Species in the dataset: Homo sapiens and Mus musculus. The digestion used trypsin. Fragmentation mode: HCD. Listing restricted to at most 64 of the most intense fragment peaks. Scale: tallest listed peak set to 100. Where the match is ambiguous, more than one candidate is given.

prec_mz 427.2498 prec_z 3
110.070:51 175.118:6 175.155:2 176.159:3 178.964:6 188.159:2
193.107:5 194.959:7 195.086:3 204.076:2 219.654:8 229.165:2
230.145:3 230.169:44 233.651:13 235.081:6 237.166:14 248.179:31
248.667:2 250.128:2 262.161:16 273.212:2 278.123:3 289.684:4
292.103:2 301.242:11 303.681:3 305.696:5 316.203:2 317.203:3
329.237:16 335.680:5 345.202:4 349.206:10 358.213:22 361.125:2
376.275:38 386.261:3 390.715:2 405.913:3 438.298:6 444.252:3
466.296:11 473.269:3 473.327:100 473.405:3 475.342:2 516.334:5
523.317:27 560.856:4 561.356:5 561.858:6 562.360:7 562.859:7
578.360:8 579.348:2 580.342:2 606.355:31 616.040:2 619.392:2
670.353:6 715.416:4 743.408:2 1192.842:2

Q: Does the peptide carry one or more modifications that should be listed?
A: Yes, it bears a TMT 6/10/11-plex tag on the N-terminus, oxidation on M4 and a TMT 6/10/11-plex tag on K7.

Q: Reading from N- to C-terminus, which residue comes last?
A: K = lysine.

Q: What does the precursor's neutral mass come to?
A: 1278.728 Da = 3 × (m/z − 1.00728).

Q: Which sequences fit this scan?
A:
#1 (tmt)-VHGM(ox)HPK(tmt) (0.99)

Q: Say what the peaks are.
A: H immonium 110.070, HG internal 195.086, whole tag 230.169, b2(2+) 233.651, y2(2+) 237.166, b3(2+) 262.161, a1 301.242, y3(2+) 305.696, b1 329.237, b4(2+) 335.680, y1 376.275, parent-64(3+) 405.913, a2 438.298, b2 466.296, y2 473.327, b3 523.317, b4-64 606.355, b4 670.353, b5-64 743.408

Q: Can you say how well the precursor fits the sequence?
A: The error is +0.2 ppm relative to the theoretical m/z of 427.2497.